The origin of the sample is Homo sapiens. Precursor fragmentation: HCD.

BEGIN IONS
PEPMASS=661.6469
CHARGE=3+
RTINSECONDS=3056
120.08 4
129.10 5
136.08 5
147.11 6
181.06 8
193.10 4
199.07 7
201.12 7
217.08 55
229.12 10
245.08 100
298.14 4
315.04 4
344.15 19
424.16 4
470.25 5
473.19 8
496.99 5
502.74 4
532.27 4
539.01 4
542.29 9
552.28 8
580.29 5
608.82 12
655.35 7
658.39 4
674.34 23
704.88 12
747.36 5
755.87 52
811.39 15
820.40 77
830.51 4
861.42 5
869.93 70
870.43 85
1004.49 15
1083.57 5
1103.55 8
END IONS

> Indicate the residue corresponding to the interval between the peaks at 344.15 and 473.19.
gap=129.04; residue=glutamate (E); residue mass=129.04

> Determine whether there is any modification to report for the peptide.
No modification to report.

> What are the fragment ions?
mz,ion
120.08,immonium F
129.10,y1-H2O
136.08,immonium Y
147.11,y1
201.12,int(EV-CO)
217.08,a2
229.12,int(EV)
245.08,b2
344.15,b3
424.16,int(EYM)
473.19,b4
502.74,y8++
552.28,y9++
580.29,y14+++
608.82,y10++
655.35,y5
674.34,y11++
747.36,y12-NH3++
755.87,y12++
811.39,y13-H2O++
820.40,y13++
861.42,y14-NH3++
869.93,y14++
870.43,y14++ iso1
1004.49,y8
1103.55,y9

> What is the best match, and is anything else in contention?
DEVEYMLVSFDHENKK
Match probability: 99%